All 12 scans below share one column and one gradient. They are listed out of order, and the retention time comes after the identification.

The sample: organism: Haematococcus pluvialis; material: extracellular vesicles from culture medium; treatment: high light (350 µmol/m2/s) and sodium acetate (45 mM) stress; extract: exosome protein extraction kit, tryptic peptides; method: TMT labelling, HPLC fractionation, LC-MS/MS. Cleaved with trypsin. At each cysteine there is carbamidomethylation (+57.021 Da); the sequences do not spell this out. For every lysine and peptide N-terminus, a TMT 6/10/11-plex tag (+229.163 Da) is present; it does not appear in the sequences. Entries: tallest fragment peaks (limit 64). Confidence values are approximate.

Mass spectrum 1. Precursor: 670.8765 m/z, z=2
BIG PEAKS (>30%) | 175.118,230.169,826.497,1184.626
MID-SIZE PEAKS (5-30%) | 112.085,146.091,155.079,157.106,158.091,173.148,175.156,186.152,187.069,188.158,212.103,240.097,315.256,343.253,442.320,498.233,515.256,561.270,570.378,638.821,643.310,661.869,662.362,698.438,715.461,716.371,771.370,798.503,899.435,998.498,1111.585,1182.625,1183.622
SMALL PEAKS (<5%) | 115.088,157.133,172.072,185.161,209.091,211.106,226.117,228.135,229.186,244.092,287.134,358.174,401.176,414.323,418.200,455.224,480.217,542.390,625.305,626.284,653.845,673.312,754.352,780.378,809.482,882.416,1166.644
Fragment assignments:
mz,ion
112.085,imm. R-NH3
155.079,internal PG
157.106,y1-H2O
158.091,y1-NH3
175.118,y1
187.069,internal GE
212.103,internal PGG
226.117,internal QP
228.135,internal VQ
230.169,tag ion
244.092,internal GGE
287.134,y2-NH3
315.256,a1
343.253,b1
401.176,y4-NH3
414.323,a2
418.200,y4
442.320,b2
498.233,y5-NH3
515.256,y5
542.390,a3
570.378,b3
625.305,y6-H2O
626.284,y6-NH3
643.310,y6
661.869,parent-H2O 2+
662.362,parent-NH3 2+
698.438,b4
754.352,y7-NH3
771.370,y7
798.503,a5
809.482,b5-NH3
826.497,b5
882.416,y8-NH3
899.435,y8
998.498,y9
1166.644,b9
Best hit: LVQQQPGGER
Assignment confidence: 0.99
Retention time: 15.9 min

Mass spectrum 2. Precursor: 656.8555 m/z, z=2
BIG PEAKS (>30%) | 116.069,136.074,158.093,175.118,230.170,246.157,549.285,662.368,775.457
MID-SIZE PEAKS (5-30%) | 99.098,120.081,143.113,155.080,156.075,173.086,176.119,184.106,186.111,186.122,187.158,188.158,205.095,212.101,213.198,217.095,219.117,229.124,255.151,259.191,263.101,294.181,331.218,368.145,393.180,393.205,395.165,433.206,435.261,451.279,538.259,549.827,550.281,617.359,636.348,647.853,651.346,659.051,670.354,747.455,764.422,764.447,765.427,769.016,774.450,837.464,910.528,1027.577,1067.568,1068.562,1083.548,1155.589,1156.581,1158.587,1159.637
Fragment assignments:
mz,ion
120.081,imm. F
136.074,imm. Y
158.093,y1-NH3
175.118,y1
176.119,y1 iso1
230.170,tag ion
246.157,y2
263.101,internal FD
538.259,y4
549.285,b3
647.853,parent-H2O 2+
651.346,y5
662.368,b4
747.455,a5
764.422,y6
775.457,b5
1067.568,b7
Best hit: GFDIIYEAR
Assignment confidence: 0.98
Retention time: 40.7 min

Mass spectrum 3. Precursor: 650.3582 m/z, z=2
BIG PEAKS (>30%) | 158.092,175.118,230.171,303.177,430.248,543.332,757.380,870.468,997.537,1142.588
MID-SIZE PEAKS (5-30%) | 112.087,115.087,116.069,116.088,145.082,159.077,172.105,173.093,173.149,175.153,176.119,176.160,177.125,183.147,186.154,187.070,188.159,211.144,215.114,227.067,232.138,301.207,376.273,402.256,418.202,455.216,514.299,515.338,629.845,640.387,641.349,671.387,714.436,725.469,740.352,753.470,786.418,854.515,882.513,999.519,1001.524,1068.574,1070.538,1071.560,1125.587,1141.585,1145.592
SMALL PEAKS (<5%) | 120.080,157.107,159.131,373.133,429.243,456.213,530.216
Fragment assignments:
mz,ion
112.087,imm. R-NH3
157.107,y1-H2O
158.092,y1-NH3
159.077,internal DA-CO
175.118,y1
183.147,internal LP-CO
187.070,internal DA
211.144,internal LP
215.114,y2-NH3
230.171,tag ion
232.138,y2
301.207,b1
303.177,y3
373.133,internal EDAG
402.256,a2
418.202,y4
430.248,b2
515.338,a3
530.216,y5-NH3
543.332,b3
640.387,b4
641.349,parent-H2O 2+
725.469,a5
740.352,y7-NH3
753.470,b5
757.380,y7
854.515,a6
870.468,y8
882.513,b6
997.537,b7
999.519,y9
1068.574,b8
1125.587,b9
Best hit: AELPLEDAGR
Assignment confidence: 0.99
Retention time: 30.3 min

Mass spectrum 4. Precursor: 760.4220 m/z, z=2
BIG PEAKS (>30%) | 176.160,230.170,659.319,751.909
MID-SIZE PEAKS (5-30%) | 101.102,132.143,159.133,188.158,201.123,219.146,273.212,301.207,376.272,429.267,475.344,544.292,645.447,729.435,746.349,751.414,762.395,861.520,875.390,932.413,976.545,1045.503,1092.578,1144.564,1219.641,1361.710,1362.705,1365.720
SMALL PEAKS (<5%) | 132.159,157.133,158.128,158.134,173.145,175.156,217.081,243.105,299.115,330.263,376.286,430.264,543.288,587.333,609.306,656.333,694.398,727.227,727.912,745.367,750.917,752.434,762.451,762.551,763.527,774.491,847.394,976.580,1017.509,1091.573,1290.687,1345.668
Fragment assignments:
mz,ion
217.081,internal SE
230.170,tag ion
273.212,a1
301.207,b1
376.272,y1
429.267,b2
475.344,y2
544.292,b3
645.447,y4
659.319,b4
746.349,b5
751.414,parent-H2O 2+
751.909,parent-NH3 2+
774.491,y5
847.394,a6
861.520,y6
875.390,b6
932.413,b7
976.545,y7
1017.509,a8
1045.503,b8
1091.573,y8
1144.564,b9
1219.641,y9
Best hit: AQDDSEGLVK
Assignment confidence: 0.99
Retention time: 23.0 min

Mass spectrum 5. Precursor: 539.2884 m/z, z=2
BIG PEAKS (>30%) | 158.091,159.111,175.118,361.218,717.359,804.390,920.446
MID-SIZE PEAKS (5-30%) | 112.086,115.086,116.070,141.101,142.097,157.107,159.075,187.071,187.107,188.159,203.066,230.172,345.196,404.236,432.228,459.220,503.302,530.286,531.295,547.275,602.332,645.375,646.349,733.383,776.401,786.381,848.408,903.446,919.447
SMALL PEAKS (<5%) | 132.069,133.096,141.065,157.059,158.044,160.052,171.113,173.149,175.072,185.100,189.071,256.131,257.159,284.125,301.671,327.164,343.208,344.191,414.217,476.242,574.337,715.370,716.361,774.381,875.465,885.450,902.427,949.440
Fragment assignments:
mz,ion
112.086,imm. R-NH3
157.107,y1-H2O
158.091,y1-NH3
159.075,internal AD-CO
159.111,internal SV-CO
171.113,internal VA
175.072,internal DS-CO
175.118,y1
187.071,internal AD
187.107,internal SV
203.066,internal DS
257.159,y2-NH3
343.208,y3-H2O
344.191,y3-NH3
345.196,b1
361.218,y3
404.236,a2
414.217,b2-H2O
432.228,b2
459.220,y4-NH3
476.242,y4
503.302,a3
530.286,parent-H2O 2+
531.295,b3
547.275,y5
574.337,a4
602.332,b4
646.349,y6
715.370,y7-H2O
716.361,y7-NH3
717.359,b5
733.383,y7
776.401,a6
786.381,b6-H2O
804.390,b6
885.450,b7-H2O
Best hit: DSVADSVR
Assignment confidence: 0.99
Retention time: 13.9 min

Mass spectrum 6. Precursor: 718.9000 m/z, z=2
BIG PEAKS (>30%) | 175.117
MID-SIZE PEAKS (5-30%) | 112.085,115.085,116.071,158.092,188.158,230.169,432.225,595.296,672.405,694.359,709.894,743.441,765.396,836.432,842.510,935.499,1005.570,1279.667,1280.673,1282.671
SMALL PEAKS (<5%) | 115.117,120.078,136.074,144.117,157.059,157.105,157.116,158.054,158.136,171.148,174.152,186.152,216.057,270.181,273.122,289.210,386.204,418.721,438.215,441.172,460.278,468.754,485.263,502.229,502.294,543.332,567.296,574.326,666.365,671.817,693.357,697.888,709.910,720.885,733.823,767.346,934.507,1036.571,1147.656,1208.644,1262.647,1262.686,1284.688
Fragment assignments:
mz,ion
112.085,imm. R-NH3
136.074,imm. Y
158.092,y1-NH3
175.117,y1
230.169,tag ion
270.181,internal AVV
273.122,y2-NH3
289.210,a1
386.204,y3-NH3
432.225,b2
485.263,y4-NH3
502.294,y4
567.296,a3
595.296,b3
666.365,a4
672.405,y6
694.359,b4
709.894,parent-H2O 2+
743.441,y7
765.396,b5
836.432,b6
842.510,y8
935.499,b7
1005.570,y9
1147.656,b9
1262.686,b10
Best hit: SDYVAAVVLDR
Assignment confidence: 0.99
Retention time: 39.8 min

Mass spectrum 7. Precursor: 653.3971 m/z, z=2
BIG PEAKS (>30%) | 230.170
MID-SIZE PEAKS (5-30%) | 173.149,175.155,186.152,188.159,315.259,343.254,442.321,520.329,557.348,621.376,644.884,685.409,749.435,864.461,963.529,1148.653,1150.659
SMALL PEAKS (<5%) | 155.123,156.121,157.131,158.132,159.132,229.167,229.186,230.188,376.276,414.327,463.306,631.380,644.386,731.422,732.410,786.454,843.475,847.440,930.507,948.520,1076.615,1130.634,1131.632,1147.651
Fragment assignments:
mz,ion
230.170,tag ion
315.259,a1
343.254,b1
376.276,y1
414.327,a2
442.321,b2
463.306,y2
520.329,y3
557.348,b3
621.376,y4
644.386,parent-H2O 2+
644.884,parent-NH3 2+
685.409,b4
731.422,y5-H2O
732.410,y5-NH3
749.435,y5
786.454,b5
843.475,b6
847.440,y6-NH3
864.461,y6
930.507,b7
963.529,y7
Best hit: IVDQTGSK
Assignment confidence: 0.90
Retention time: 20.6 min

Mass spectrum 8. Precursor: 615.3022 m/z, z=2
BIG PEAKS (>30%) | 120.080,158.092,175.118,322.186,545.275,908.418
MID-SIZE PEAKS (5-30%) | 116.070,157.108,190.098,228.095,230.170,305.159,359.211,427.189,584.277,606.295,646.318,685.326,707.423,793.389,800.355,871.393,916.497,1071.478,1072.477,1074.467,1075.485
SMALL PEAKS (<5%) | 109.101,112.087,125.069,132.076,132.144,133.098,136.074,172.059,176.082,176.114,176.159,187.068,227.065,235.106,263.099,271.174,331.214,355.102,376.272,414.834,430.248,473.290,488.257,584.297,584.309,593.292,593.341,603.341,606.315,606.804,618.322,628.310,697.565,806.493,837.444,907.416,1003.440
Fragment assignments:
mz,ion
112.087,imm. R-NH3
120.080,imm. F
157.108,y1-H2O
158.092,y1-NH3
175.118,y1
230.170,tag ion
305.159,y2-NH3
322.186,y2
331.214,a1
359.211,b1
427.189,y7-H2O 2+
430.248,b2
545.275,b3
584.277,y4
606.295,parent-H2O 2+
628.310,b4-H2O
646.318,b4
685.326,y5
793.389,b5
800.355,y6
871.393,y7
908.418,b6
Best hit: EADTFDFR
Assignment confidence: 0.99
Retention time: 30.1 min

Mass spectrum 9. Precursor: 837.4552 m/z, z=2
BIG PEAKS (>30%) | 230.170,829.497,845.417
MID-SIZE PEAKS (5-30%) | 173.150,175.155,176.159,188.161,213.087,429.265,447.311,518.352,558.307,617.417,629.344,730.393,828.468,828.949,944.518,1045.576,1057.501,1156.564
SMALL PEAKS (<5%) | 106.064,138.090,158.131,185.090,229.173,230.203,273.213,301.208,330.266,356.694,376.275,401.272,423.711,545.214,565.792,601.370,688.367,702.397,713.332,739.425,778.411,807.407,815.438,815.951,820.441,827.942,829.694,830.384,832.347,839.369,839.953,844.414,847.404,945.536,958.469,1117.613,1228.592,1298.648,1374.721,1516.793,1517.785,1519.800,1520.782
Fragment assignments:
mz,ion
185.090,internal DP-CO
213.087,internal DP
230.170,tag ion
273.213,a1
301.208,b1
376.275,y1
401.272,a2
429.265,b2
447.311,y2
518.352,y3
558.307,b3
617.417,y4
629.344,b4
702.397,a5
730.393,b5
828.949,parent-NH3 2+
829.497,y6
845.417,b6
944.518,y7
1045.576,y8
1057.501,b8
1156.564,b9
1298.648,b11
Best hit: AQEATDPDVAAK
Assignment confidence: 0.99
Retention time: 19.9 min

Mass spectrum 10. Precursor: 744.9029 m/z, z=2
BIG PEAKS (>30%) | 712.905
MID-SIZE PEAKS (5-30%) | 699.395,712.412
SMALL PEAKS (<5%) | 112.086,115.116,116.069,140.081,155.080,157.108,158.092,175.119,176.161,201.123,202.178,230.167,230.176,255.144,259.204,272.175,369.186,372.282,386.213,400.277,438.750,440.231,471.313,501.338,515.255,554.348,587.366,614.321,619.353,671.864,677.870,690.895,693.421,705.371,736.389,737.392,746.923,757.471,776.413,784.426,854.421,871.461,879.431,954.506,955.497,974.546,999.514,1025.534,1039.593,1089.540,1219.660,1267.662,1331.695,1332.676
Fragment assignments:
mz,ion
112.086,imm. R-NH3
157.108,y1-H2O
158.092,y1-NH3
175.119,y1
230.167,tag ion
255.144,y2-NH3
272.175,y2
369.186,y3-NH3
372.282,a2
386.213,y3
400.277,b2
471.313,b3
515.255,y4
554.348,b4-CH4SO
614.321,y5
705.371,b5
712.412,b6-CH4SO
712.905,parent-CH4SO 2+
736.389,parent-NH3 2+
776.413,b6
784.426,y7
854.421,y8-NH3
871.461,y8
974.546,b8
1025.534,y10-CH4SO
1039.593,b9-CH4SO
1089.540,y10
Best hit: GLAM(+15.99)SAVVENPR
Assignment confidence: 0.99
Retention time: 22.4 min

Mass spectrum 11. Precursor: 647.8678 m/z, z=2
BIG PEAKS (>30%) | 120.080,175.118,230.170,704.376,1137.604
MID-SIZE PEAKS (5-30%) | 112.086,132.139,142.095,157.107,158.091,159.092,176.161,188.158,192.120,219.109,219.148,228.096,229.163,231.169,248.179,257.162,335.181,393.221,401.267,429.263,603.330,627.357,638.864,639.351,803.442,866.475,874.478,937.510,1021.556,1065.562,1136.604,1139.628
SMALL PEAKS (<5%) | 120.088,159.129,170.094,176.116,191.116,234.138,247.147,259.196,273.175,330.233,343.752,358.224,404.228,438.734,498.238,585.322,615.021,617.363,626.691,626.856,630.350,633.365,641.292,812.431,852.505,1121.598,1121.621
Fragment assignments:
mz,ion
112.086,imm. R-NH3
120.080,imm. F
157.107,y1-H2O
158.091,y1-NH3
175.118,y1
230.170,tag ion
257.162,y2-NH3
259.196,a1
330.233,a2
358.224,b2
401.267,a3
404.228,y3-NH3
429.263,b3
585.322,b5-H2O
603.330,b5
638.864,parent-H2O 2+
639.351,parent-NH3 2+
704.376,b6
803.442,b7
866.475,y8
874.478,b8
937.510,y9
1021.556,b9
Best hit: GAASSTVAFVR
Assignment confidence: 0.99
Retention time: 25.7 min

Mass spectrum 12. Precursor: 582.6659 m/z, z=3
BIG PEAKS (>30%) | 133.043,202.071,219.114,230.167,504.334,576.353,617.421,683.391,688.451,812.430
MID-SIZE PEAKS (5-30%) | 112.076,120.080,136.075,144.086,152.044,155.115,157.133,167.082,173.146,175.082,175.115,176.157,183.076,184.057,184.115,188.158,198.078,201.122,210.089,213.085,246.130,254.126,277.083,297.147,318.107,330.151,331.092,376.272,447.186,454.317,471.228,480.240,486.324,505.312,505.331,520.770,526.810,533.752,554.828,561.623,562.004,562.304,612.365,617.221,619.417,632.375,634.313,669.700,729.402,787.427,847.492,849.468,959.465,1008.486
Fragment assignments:
mz,ion
376.272,y1
447.186,internal AEM(+15.99)V
486.324,y2-H2O
504.334,y2
612.365,b4
617.221,internal PDGAEM(+15.99)
617.421,y3
683.391,b5
688.451,y4
812.430,b6
959.465,b7
Best hit: LPDGAEM(+15.99)VALQK
Assignment confidence: 0.99
Retention time: 36.0 min